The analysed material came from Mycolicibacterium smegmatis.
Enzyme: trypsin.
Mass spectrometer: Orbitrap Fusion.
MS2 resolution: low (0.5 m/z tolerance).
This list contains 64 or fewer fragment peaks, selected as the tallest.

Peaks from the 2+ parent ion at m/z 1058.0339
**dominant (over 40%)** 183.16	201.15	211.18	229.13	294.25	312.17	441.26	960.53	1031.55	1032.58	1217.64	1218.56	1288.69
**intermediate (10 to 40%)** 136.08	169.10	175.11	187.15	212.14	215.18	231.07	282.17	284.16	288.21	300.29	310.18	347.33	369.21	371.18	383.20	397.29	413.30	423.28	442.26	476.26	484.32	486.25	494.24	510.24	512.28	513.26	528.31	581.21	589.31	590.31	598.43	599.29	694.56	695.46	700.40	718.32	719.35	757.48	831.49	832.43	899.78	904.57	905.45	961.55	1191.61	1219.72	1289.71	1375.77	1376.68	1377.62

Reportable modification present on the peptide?
Negative.

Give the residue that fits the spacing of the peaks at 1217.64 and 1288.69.
Observed difference: 71.05. Matching residue: alanine (A). Residue mass: 71.04.

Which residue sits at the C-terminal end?
Arginine, i.e. R.

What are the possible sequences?
DLAPITESAWAEIELEATR [confident]

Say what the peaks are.
* 1031.55 = y9
* 229.13 = b2
* 201.15 = a2
* 960.53 = y8
* 1032.58 = y9 iso1
* 1217.64 = y10
* 1288.69 = y11
* 211.18 = b2-18
* 347.33 = y3
* 1375.77 = y12
* 300.29 = b3
* 397.29 = b4
* 718.32 = y6
* 589.31 = y5
* 831.49 = y7
* 1376.68 = y12 iso1
* 175.11 = y1
* 961.55 = y8 iso1
* 1289.71 = y11 iso1
* 476.26 = y4
* 832.43 = y7 iso1
* 282.17 = b3-18
* 719.35 = y6 iso1
* 510.24 = b5
* 700.40 = y6-18
* 369.21 = a4
* 590.31 = y5 iso1

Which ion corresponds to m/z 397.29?
You are looking at b4 at m/z 397.29, which corresponds to the first 4 residues (DLAP), charge 1+.

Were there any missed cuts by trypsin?
Zero.